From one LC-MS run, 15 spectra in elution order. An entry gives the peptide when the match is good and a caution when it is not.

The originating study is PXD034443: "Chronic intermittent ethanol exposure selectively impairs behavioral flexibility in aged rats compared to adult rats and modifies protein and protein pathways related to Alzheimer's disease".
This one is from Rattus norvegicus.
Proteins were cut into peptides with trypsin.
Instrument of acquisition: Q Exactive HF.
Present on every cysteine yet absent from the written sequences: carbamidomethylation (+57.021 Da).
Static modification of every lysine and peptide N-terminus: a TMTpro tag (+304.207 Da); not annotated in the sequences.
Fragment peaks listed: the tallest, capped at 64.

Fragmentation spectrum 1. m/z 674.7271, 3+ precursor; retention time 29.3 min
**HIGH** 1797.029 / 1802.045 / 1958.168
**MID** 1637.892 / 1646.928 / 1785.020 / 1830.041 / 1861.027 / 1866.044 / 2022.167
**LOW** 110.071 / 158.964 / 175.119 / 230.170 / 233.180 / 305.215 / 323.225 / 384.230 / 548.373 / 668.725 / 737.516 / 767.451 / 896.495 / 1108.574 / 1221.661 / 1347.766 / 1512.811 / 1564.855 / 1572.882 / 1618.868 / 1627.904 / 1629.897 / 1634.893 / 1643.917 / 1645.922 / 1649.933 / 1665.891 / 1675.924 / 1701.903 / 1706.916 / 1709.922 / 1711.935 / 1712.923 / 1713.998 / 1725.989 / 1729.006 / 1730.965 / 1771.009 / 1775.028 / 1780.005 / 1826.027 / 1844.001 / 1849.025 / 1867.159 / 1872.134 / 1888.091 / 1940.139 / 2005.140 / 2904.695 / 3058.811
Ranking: {"KLM[+15.9949]EECKR": "90%"}
Molecular formula: C68[13C]21H155N17[15N]6O24S2
Monoisotopic mass: 2021.1583 Da
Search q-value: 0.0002
Species: Rattus norvegicus
Annotation:
y1: 175.119
y3: 767.451
y3²⁺: 384.230
y4: 896.495
b1: 737.516
y6-CH4SO: 1108.574
y7-CH4SO: 1221.661
b7-H2O: 1830.041
parent-H2O³⁺: 668.725
parent: 2022.167
intact tag: 305.215

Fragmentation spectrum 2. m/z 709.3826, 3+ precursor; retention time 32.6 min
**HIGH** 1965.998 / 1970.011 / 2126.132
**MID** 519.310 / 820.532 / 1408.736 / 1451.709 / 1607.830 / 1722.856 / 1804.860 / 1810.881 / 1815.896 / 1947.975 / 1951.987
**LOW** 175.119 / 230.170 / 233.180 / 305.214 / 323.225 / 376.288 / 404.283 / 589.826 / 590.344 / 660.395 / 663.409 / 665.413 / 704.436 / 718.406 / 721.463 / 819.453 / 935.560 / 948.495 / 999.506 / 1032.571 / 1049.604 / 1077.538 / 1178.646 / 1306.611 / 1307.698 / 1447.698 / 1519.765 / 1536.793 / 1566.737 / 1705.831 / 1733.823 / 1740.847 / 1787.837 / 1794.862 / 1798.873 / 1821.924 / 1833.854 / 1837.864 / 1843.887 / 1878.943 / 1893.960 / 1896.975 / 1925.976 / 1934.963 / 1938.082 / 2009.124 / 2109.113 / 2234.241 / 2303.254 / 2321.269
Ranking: {"VDAQTEENDVNKR": "99%"}
Molecular formula: C76[13C]14H150N22[15N]4O32
Monoisotopic mass: 2125.1261 Da
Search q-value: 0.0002
Species: Rattus norvegicus
Annotation:
y1: 175.119
y3: 721.463
y4: 820.532
y5: 935.560
y6: 1049.604
y7: 1178.646
y7²⁺: 589.826
y8: 1307.698
y9: 1408.736
y10: 1536.793
y11: 1607.830
y12: 1722.856
b1: 404.283
b2: 519.310
b3: 590.344
b4: 718.406
b5: 819.453
b6: 948.495
b7: 1077.538
b9: 1306.611
y3-NH3: 704.436
y6-NH3: 1032.571
y10-NH3: 1519.765
y12-NH3: 1705.831
a1: 376.288
parent: 2126.132
intact tag: 305.214

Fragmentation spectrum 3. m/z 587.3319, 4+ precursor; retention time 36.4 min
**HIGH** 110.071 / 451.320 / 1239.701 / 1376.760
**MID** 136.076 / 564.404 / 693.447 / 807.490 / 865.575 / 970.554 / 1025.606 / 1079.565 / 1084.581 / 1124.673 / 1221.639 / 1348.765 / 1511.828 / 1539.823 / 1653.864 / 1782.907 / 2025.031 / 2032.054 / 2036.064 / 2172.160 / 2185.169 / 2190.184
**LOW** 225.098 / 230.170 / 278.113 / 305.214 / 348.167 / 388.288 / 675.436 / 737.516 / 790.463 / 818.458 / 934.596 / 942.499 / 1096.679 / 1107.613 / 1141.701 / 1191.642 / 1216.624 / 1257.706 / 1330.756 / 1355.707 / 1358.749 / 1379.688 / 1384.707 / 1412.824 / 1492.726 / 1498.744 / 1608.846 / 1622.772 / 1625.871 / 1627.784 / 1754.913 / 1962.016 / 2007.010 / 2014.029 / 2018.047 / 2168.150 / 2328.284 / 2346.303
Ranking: {"KQCVDHYNEIK": "99%"}
Molecular formula: C85[13C]21H171N21[15N]6O29S
Monoisotopic mass: 2345.2983 Da
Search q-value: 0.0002
Annotation:
y1: 451.320
y2: 564.404
y3: 693.447
y4: 807.490
y5: 970.554
y6: 1107.613
b1: 737.516
b2: 865.575
b3: 1025.606
b4: 1124.673
b5: 1239.701
b6: 1376.760
b7: 1539.823
b8: 1653.864
b9: 1782.907
y3-H2O: 675.436
y4-NH3: 790.463
b6-H2O: 1358.749
a4: 1096.679
a6: 1348.765
a7: 1511.828
a8: 1625.871
a9: 1754.913
parent: 2346.303
internal YN: 278.113
immonium H: 110.071
immonium Y: 136.076
intact tag: 305.214

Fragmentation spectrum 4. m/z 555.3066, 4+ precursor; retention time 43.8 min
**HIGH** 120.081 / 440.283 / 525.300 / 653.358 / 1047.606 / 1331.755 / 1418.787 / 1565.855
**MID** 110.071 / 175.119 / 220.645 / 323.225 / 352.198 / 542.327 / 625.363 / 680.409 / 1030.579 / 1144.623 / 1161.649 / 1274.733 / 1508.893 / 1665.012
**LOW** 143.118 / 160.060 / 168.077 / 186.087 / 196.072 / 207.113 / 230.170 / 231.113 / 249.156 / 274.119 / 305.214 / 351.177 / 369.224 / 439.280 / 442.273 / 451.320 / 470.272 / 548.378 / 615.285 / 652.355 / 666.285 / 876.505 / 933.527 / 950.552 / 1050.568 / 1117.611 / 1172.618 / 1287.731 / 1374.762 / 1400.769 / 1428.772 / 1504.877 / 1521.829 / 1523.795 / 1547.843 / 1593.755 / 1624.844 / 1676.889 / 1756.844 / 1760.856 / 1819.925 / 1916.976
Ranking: {"YGQFSGLNPGGRPITPPR": "99%"}
Molecular formula: C94[13C]7H157N27[15N]2O27
Monoisotopic mass: 2217.1979 Da
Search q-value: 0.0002
Species: Rattus norvegicus
Annotation:
y1: 175.119
y3: 369.224
y4: 470.272
y6: 680.409
y9: 950.552
y10: 1047.606
y11: 1161.649
y12: 1274.733
y13: 1331.755
y14: 1418.787
y15: 1565.855
b2: 525.300
b3: 653.358
y3-NH3: 352.198
y8-NH3: 876.505
y9-NH3: 933.527
y10-NH3: 1030.579
y11-NH3: 1144.623
y14-H2O: 1400.769
y15-H2O: 1547.843
y16-NH3: 1676.889
a1: 440.283
a3: 625.363
internal GQ: 186.087
immonium F: 120.081
intact tag: 305.214

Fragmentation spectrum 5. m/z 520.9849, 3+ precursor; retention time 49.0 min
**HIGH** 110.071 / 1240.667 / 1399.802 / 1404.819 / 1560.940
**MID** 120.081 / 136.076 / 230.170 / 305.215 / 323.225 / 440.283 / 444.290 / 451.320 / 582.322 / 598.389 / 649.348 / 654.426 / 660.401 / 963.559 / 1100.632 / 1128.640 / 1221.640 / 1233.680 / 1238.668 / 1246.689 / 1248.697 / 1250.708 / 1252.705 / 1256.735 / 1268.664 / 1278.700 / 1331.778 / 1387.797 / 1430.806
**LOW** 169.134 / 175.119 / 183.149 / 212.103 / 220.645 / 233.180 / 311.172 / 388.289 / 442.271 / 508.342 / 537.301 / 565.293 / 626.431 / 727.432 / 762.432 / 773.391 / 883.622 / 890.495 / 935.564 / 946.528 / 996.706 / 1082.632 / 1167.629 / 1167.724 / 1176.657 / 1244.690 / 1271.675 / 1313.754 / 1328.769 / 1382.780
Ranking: {"RPIYEFK": "90%"}
Molecular formula: C62[13C]14H119N13[15N]4O17
Monoisotopic mass: 1559.9321 Da
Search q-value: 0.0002
Species: Rattus norvegicus
Annotation:
y1: 451.320
y2: 598.389
y3: 727.432
y4: 890.495
y6: 1100.632
b5: 963.559
b3-NH3: 654.426
b5-NH3: 946.528
a5: 935.564
parent: 1560.940
immonium F: 120.081
immonium Y: 136.076
intact tag: 305.215

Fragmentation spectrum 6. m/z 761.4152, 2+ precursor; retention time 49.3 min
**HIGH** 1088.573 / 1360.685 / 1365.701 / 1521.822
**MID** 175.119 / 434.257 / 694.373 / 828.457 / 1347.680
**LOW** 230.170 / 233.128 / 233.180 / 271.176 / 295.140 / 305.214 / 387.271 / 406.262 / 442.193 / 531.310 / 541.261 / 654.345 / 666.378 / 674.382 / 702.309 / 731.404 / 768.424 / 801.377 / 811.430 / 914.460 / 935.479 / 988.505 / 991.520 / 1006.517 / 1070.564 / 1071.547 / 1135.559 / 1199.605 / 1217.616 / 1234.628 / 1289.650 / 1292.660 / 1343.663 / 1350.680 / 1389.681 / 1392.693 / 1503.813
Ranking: {"EPYPGSAEVIR": "99%"}
Molecular formula: C62[13C]7H109N15[15N]2O21
Monoisotopic mass: 1520.8159 Da
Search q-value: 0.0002
Species: Rattus norvegicus
Annotation:
y1: 175.119
y3: 387.271
y6: 674.382
y7: 731.404
y8: 828.457
y9: 991.520
y10: 1088.573
b1: 434.257
b2: 531.310
b3: 694.373
b6: 935.479
b7: 1006.517
b8: 1135.559
b9: 1234.628
y2-NH3: 271.176
y8-NH3: 811.430
y10-H2O: 1070.564
y10-NH3: 1071.547
b7-H2O: 988.505
a1: 406.262
a3: 666.378
parent: 1521.822
internal PGSAE: 442.193
internal PGSAEV: 541.261
intact tag: 305.214

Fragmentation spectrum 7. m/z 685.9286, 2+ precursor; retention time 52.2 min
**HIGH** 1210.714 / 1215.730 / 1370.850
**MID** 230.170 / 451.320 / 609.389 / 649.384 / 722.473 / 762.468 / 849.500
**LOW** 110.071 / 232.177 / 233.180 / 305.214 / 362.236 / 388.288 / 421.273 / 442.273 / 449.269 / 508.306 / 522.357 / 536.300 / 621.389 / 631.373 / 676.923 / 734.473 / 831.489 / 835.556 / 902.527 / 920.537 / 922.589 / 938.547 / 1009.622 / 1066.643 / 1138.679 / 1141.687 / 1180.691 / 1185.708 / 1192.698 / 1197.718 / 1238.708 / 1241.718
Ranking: {"GSSLLSAK": "99%"}
Molecular formula: C48[13C]14H109N11[15N]4O18
Monoisotopic mass: 1369.8426 Da
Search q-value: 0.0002
Species: Rattus norvegicus
Annotation:
y1: 451.320
y2: 522.357
y3: 609.389
y4: 722.473
y5: 835.556
y6: 922.589
y7: 1009.622
b1: 362.236
b2: 449.269
b3: 536.300
b4: 649.384
b5: 762.468
b6: 849.500
b7: 920.537
b4-H2O: 631.373
b6-H2O: 831.489
b7-H2O: 902.527
a2: 421.273
a3: 508.306
a4: 621.389
a5: 734.473
parent-H2O²⁺: 676.923
parent: 1370.850
intact tag: 305.214

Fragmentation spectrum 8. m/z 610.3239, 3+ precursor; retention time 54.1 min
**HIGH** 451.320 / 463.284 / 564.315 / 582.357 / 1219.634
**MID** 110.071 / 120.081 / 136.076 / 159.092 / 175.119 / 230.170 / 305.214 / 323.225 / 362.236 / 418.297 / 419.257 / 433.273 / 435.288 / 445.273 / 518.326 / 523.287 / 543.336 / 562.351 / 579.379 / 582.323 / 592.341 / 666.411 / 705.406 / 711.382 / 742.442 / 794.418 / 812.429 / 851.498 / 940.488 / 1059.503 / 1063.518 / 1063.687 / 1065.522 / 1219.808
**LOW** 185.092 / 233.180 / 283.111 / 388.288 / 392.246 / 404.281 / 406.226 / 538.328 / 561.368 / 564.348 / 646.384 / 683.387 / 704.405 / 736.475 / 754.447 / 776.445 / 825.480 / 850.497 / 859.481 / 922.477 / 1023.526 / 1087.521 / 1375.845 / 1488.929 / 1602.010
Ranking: {"QMFTQM[+15.9949]YQK": "99%"}
Molecular formula: C69[13C]14H131N15[15N]4O22S2
Monoisotopic mass: 1827.9509 Da
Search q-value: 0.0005
Species: Rattus norvegicus
Annotation:
y1: 451.320
y2: 579.379
y3: 742.442
b1: 433.273
b2: 564.315
b3: 711.382
b4: 812.429
b5: 940.488
b6: 1087.521
y2-H2O: 561.368
y2-NH3: 562.351
y4-CH4SO: 825.480
b4-H2O: 794.418
b5-H2O: 922.477
b6-CH4SO: 1023.526
a3: 683.387
immonium F: 120.081
immonium Y: 136.076
intact tag: 305.214

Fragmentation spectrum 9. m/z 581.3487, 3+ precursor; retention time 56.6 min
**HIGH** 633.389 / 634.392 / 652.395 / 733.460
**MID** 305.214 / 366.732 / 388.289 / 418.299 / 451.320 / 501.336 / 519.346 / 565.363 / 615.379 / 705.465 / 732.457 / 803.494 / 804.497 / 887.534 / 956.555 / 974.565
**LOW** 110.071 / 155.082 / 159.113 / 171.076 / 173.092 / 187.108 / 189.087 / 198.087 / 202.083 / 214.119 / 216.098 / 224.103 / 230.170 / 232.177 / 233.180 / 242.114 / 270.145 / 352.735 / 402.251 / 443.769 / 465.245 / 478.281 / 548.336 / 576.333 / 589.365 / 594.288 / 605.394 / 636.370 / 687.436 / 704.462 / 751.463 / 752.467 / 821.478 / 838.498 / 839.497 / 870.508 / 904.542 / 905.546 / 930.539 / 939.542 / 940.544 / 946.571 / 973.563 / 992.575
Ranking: {"LTNVATSVSNK": "99%"}
Molecular formula: C63[13C]14H134N16[15N]4O24
Monoisotopic mass: 1741.0231 Da
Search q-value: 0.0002
Species: Rattus norvegicus
Annotation:
y1: 451.320
y2: 565.363
y3: 652.395
y4: 751.463
y5: 838.498
y6: 939.542
b1: 418.299
b2: 519.346
b3: 633.389
b4: 732.457
b5: 803.494
b6: 904.542
y2-NH3: 548.336
y7-H2O: 992.575
b2-H2O: 501.336
b3-H2O: 615.379
b7-H2O: 973.563
a3: 605.394
a4: 704.462
internal AT-H2O: 155.082
internal SV-CO: 159.113
internal TS-H2O: 171.076
internal AT: 173.092
internal SV: 187.108
internal TS: 189.087
internal TN-H2O: 198.087
internal SN: 202.083
internal NV: 214.119
internal TN: 216.098
intact tag: 305.214

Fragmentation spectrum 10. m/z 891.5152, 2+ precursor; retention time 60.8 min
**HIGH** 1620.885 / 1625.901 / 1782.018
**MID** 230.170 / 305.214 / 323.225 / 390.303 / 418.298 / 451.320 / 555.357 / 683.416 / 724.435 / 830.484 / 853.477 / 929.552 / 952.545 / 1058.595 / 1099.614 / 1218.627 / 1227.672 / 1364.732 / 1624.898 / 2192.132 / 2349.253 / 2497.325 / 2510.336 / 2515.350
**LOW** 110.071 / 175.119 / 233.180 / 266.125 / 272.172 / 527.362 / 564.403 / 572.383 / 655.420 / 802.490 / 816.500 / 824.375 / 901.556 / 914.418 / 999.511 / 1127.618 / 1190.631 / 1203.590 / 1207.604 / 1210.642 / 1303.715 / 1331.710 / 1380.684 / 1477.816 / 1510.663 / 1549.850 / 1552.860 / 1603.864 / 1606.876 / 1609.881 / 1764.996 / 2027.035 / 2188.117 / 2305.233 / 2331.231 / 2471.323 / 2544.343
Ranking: {"IHQFVECLK": "99%"}
Molecular formula: C69[13C]14H134N16[15N]4O20S
Monoisotopic mass: 1781.0155 Da
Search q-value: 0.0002
Species: Rattus norvegicus
Annotation:
y1: 451.320
y2: 564.403
y3: 724.435
y4: 853.477
y5: 952.545
y6: 1099.614
y7: 1227.672
y8: 1364.732
b1: 418.298
b2: 555.357
b3: 683.416
b4: 830.484
b5: 929.552
b6: 1058.595
b7: 1218.627
b8: 1331.710
y7-NH3: 1210.642
a1: 390.303
a2: 527.362
a3: 655.420
a4: 802.490
a5: 901.556
a7: 1190.631
a8: 1303.715
parent: 1782.018
immonium H: 110.071
intact tag: 305.214

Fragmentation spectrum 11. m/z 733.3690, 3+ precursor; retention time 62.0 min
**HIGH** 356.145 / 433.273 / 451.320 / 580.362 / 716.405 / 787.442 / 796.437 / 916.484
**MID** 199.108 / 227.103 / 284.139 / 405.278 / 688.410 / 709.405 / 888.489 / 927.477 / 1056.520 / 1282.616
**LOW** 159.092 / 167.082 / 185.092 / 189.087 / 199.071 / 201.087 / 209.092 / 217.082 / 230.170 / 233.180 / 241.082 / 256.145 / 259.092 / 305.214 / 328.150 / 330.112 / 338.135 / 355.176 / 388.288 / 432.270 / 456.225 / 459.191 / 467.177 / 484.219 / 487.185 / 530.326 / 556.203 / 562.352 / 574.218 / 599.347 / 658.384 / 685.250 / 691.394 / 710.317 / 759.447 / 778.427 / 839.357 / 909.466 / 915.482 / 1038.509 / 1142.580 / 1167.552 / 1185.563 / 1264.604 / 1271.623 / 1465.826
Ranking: {"QPWAEPEEMSEEK": "99%"}
Molecular formula: C84[13C]14H150N18[15N]4O32S
Monoisotopic mass: 2197.0858 Da
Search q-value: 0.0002
Species: Rattus norvegicus
Annotation:
y1: 451.320
y2: 580.362
y3: 709.405
y4: 796.437
y5: 927.477
y6: 1056.520
y7: 1185.563
y8: 1282.616
b1: 433.273
b2: 530.326
b3: 716.405
b4: 787.442
b5: 916.484
b7: 1142.580
b8: 1271.623
y2-H2O: 562.352
y3-H2O: 691.394
y4-H2O: 778.427
y5-H2O: 909.466
y6-H2O: 1038.509
y7-H2O: 1167.552
y8-H2O: 1264.604
a1: 405.278
a3: 688.410
a4: 759.447
a5: 888.489
internal SE-CO: 189.087
internal SE-H2O: 199.071
internal EP-CO: 199.108
internal AE: 201.087
internal EP-H2O: 209.092
internal SE: 217.082
internal EP: 227.103
internal EE-H2O: 241.082
internal PW-CO: 256.145
internal EE: 259.092
internal PW: 284.139
internal EPE-H2O: 338.135
internal PWA: 355.176
internal EPE: 356.145
internal PWAE: 484.219
internal PEEM: 487.185
internal PEEMS: 574.218
internal PWAEPE: 710.317
immonium W: 159.092
intact tag: 305.214

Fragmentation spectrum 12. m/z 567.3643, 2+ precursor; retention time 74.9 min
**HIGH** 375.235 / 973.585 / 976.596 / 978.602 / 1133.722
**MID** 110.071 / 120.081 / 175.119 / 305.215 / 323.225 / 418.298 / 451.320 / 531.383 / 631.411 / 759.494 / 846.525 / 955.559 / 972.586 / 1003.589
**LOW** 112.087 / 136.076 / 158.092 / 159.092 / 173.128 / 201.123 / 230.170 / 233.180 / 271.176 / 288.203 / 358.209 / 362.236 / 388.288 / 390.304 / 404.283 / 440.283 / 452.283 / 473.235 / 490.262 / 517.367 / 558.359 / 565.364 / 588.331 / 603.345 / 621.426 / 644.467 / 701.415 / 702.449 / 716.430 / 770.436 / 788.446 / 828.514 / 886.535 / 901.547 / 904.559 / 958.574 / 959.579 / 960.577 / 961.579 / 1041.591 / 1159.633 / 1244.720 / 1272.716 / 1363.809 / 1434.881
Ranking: {"LLIDSLR": "85%", "IILDSIR": "15%"}
The I/L forms fit the peaks equally well.
Molecular formula: C45[13C]7H93N11[15N]2O14
Monoisotopic mass: 1132.7140 Da
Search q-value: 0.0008
Annotation, taking the likeliest candidate:
y1: 175.119
y2: 288.203
y3: 375.235
y4: 490.262
y5: 603.345
y6: 716.430
b1: 418.298
b2: 531.383
b3: 644.467
b4: 759.494
b5: 846.525
y1-NH3: 158.092
y2-NH3: 271.176
y3-NH3: 358.209
y4-NH3: 473.235
b5-H2O: 828.514
a1: 390.304
parent-H2O²⁺: 558.359
parent: 1133.722
immonium R-NH3: 112.087
intact tag: 305.215

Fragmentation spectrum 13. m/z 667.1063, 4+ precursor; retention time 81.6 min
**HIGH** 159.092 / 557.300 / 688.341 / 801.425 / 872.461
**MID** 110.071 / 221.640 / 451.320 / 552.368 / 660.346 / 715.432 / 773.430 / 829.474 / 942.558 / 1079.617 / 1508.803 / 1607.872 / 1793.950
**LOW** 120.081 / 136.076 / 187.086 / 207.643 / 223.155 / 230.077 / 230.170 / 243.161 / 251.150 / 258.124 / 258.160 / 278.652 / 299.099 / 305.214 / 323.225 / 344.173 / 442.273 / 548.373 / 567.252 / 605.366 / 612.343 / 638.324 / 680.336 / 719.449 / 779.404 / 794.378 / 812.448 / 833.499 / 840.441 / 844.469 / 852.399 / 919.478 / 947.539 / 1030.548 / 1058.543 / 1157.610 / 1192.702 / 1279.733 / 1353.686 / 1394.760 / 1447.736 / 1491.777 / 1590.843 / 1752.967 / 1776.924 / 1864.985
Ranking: {"HDMLAWVNDSLHLNYTK": "99%"}
Molecular formula: C108[13C]14H187N27[15N]4O33S
Monoisotopic mass: 2664.3979 Da
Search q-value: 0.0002
Species: Rattus norvegicus
Annotation:
y1: 451.320
y2: 552.368
y3: 715.432
y4: 829.474
y5: 942.558
y6: 1079.617
y7: 1192.702
y8: 1279.733
y9: 1394.760
y10: 1508.803
y11: 1607.872
y12: 1793.950
y13: 1864.985
b1: 442.273
b1²⁺: 221.640
b2: 557.300
b3: 688.341
b4: 801.425
b5: 872.461
b6: 1058.543
b7: 1157.610
y4-NH3: 812.448
y10-NH3: 1491.777
y11-NH3: 1590.843
y12-NH3: 1776.924
a3: 660.346
a4: 773.430
a5: 844.469
a6: 1030.548
internal LH-CO: 223.155
internal ND: 230.077
internal LH: 251.150
internal AW: 258.124
immonium H: 110.071
immonium Y: 136.076
immonium W: 159.092
intact tag: 305.214

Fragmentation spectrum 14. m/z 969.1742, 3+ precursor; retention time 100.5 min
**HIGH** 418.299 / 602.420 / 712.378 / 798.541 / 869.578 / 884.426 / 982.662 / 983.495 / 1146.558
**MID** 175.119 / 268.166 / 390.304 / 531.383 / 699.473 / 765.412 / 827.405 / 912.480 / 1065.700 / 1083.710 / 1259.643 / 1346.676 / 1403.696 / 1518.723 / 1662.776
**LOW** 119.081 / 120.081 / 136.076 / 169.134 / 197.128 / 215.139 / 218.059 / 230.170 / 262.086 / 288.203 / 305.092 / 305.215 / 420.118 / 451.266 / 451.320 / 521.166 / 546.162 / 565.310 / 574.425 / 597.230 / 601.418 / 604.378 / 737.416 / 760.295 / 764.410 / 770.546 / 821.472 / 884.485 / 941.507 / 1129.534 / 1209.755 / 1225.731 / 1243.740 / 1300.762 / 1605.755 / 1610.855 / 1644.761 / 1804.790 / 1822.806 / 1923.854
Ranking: {"LLAPVALTCGSDGSLYVGDFNYIR": "99%"}
Molecular formula: C125[13C]7H206N30[15N]2O39S
Monoisotopic mass: 2904.5016 Da
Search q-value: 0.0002
Annotation:
y1: 175.119
y2: 288.203
y3: 451.266
y4: 565.310
y5: 712.378
y6: 827.405
y7: 884.426
y8: 983.495
y9: 1146.558
y10: 1259.643
y11: 1346.676
y12: 1403.696
y13: 1518.723
y14: 1605.755
y15: 1662.776
y16: 1822.806
y17: 1923.854
b1: 418.299
b2: 531.383
b3: 602.420
b4: 699.473
b5: 798.541
b6: 869.578
b7: 982.662
b8: 1083.710
b9: 1243.740
b10: 1300.762
y9-NH3: 1129.534
y15-H2O: 1644.761
y16-H2O: 1804.790
b8-H2O: 1065.700
b9-H2O: 1225.731
a1: 390.304
a3: 574.425
a5: 770.546
internal PV-CO: 169.134
internal PV: 197.128
internal LT: 215.139
internal CG: 218.059
internal TC: 262.086
internal APV: 268.166
internal CGS: 305.092
internal CGSD: 420.118
immonium F: 120.081
immonium Y: 136.076
intact tag: 305.215

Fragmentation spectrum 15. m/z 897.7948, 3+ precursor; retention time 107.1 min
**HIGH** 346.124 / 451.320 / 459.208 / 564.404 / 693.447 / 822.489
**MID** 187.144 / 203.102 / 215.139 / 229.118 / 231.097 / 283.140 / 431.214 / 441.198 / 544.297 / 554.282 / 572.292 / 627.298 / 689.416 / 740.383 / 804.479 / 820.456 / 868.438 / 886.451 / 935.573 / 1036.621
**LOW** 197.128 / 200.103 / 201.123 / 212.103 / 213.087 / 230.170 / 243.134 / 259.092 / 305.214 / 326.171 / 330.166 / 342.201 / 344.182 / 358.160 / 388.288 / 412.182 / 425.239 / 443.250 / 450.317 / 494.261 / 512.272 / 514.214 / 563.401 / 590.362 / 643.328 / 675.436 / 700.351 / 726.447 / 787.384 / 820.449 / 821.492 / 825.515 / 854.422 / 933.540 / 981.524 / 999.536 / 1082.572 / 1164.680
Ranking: {"STPVMIITEFMENGSLDSFLR": "60%", "QATDDCEFLRTELDELK": "5%", "another sequence or form": "35%"}
Another sequence also explains some of the peaks.
Annotation, taking the likeliest candidate:
b4: 689.416
b5: 820.456
b6: 933.540
intact tag: 305.214